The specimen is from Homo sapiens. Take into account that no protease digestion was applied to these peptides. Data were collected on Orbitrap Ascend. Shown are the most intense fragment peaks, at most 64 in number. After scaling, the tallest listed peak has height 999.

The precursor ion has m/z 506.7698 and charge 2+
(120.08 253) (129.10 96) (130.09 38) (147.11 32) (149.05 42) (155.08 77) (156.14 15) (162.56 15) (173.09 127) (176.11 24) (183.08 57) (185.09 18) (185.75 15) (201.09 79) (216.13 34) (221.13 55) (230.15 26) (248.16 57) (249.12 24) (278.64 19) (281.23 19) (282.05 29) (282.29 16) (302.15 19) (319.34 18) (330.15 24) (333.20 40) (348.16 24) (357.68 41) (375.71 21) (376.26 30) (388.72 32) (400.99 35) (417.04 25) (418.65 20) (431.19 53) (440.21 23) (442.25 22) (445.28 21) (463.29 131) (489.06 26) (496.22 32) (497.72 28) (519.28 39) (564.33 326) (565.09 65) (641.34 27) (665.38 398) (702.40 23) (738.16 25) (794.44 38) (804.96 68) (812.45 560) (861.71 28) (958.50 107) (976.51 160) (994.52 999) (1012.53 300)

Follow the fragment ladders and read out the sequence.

A neutral mass of 1011.525 Da follows from the precursor at m/z 506.7698 with charge 2+.

y series (read from the C-terminus; start 19.018, water plus a proton):
y1 147.11: +128.09 = K
y2 248.16: +101.05 = T
y3 376.26: +128.10 = K
y4 463.29: +87.03 = S
y5 564.33: +101.04 = T
y6 665.38: +101.05 = T
y7 812.45: +147.07 = F
From the last y ion to the whole peptide (MH+): 200.08 = a gap, perhaps A + E

b ions, from the N-terminus, starting at a proton (1.007):
b2 201.09: +200.08 = a gap, perhaps A + E
b3 348.16: +147.07 = F

The steps fix (200.08 Da)FTTSKTK, where a mass stands for residues that they leave open.

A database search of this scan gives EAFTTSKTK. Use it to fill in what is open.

EA weighs 200.080, for the gap of 200.08.
Peptide mass: 1011.524 Da (calculated).

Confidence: 0.99
Interpreted peaks:
m/z 120.08: immonium F
m/z 129.10: y1-H2O+
m/z 130.09: y1-NH3+
m/z 147.11: y1+
m/z 173.09: a2+
m/z 183.08: b2-H2O+
m/z 201.09: b2+
m/z 216.13: int. SK
m/z 221.13: int. FT-CO
m/z 230.15: y2-H2O+
m/z 248.16: y2+
m/z 249.12: int. FT
m/z 330.15: b3-H2O+
m/z 333.20: y6++
m/z 348.16: b3+
m/z 376.26: y3+
m/z 431.19: b4-H2O+
m/z 442.25: y8++
m/z 445.28: y4-H2O+
m/z 463.29: y4+
m/z 564.33: y5+
m/z 665.38: y6+
m/z 794.44: y7-H2O+
m/z 812.45: y7+
m/z 1012.53: p+